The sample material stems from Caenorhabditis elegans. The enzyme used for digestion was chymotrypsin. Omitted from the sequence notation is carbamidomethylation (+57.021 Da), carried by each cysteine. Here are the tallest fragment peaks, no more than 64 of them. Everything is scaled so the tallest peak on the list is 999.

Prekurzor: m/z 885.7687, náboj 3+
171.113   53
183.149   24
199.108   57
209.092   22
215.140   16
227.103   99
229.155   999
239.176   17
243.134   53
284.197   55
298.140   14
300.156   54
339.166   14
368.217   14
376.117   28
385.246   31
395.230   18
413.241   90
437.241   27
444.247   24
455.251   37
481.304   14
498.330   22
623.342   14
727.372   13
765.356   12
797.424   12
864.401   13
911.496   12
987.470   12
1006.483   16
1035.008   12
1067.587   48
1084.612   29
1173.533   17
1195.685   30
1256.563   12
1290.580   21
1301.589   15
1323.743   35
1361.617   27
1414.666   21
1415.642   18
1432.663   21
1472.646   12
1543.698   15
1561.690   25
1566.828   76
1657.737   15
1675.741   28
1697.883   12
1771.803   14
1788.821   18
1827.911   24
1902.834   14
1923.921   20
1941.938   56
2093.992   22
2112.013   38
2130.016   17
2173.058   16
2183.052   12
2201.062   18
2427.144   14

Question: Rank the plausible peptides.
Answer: IGLELNEAARKQQDMEDSTAPEPL
Chance of being right: 0.99

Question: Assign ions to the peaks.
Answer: 171.11 is b2; 199.11 is PE-28 internal; 209.09 is PE-18 internal; 215.14 is LE-28 internal; 227.10 is PE internal; 229.16 is y2; 243.13 is LE internal; 284.20 is b3; 298.14 is APE internal; 300.16 is GLE internal; 376.12 is DME internal; 385.25 is a4; 395.23 is b4-18; 413.24 is b4; 437.24 is y4-18; 455.25 is y4; 623.34 is b6-17; 864.40 is y15-17^2; 1006.48 is b18-17^2; 1067.59 is b10; 1195.69 is b11; 1323.74 is b12; 1566.83 is b14; 1697.88 is b15; 1923.92 is b17-18; 1941.94 is b17; 2112.01 is b19-18; 2130.02 is b19; 2173.06 is a20; 2183.05 is b20-18; 2201.06 is b20; 2427.14 is b22

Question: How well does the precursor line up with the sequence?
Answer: That is an error of -0.6 ppm, since the calculated m/z is 885.7692.

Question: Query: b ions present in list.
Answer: b2, b3, b4, b10, b11, b12, b14, b15, b17, b19, b20 and b22.

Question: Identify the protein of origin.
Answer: Large ribosomal subunit protein bL28m (mrpl-28, O76606), residues 230 to 253.